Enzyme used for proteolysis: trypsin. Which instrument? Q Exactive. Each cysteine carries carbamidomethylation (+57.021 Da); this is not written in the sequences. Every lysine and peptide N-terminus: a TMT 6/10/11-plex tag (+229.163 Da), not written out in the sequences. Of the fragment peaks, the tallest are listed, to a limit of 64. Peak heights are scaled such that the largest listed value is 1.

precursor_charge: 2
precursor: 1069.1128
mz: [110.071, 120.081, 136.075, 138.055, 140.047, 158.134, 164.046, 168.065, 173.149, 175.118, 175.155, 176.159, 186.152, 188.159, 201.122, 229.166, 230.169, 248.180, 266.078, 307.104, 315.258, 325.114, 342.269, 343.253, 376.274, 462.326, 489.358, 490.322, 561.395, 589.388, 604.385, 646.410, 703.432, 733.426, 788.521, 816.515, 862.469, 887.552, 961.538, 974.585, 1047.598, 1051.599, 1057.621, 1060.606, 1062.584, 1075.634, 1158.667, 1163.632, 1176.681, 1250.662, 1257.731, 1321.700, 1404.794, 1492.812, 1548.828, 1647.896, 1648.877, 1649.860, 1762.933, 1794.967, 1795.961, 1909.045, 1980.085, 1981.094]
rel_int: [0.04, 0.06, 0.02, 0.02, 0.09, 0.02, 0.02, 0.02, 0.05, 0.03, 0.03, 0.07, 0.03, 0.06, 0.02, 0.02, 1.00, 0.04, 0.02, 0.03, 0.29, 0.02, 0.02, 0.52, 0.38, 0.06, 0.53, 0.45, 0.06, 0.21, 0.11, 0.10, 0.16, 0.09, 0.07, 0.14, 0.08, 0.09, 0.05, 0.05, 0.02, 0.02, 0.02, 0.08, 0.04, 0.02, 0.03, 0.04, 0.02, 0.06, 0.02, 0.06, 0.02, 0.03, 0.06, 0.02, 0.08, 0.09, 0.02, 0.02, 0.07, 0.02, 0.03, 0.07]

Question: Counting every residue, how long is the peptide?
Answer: Residue count: 16.

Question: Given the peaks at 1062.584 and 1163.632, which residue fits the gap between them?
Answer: A difference of 101.048 is observed; it matches threonine (T), residue mass 101.048.

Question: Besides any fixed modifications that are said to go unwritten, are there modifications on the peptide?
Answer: No.

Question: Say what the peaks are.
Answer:
* 376.274 = y1 +K
* 489.358 = y2 +I
* 604.385 = y3 +D
* 733.426 = y4 +E
* 862.469 = y5 +E
* 961.538 = y6 +V
* 1062.584 = y7 +T
* 1163.632 = y8 +T
* 1250.662 = y9 +S
* 1321.700 = y10 +A
* 1548.828 = y13 +GGL
* 1647.896 = y14 +V
* 1794.967 = y15 +F
* 343.253 = b1 +I
* 490.322 = b2 +F
* 589.388 = b3 +V
* 646.410 = b4 +G
* 703.432 = b5 +G
* 816.515 = b6 +L
* 887.552 = b7 +A
* 974.585 = b8 +S
* 1075.634 = b9 +T
* 1176.681 = b10 +T
* 1404.794 = b12 +VE
* 1057.621 = b9-H2O
* 1158.667 = b10-H2O
* 1257.731 = b11-H2O
* 315.258 = a1
* 462.326 = a2
* 561.395 = a3
* 788.521 = a6
* 201.122 = internal-TV
* 120.081 = imm F
* 230.169 = tag ion

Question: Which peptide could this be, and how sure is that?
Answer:
  IFVGGLASTTVEEDIK - 99%

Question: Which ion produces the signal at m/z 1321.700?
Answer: What appears at m/z 1321.700 is y10, namely the last 10 residues (ASTTVEEDIK), charge 1+.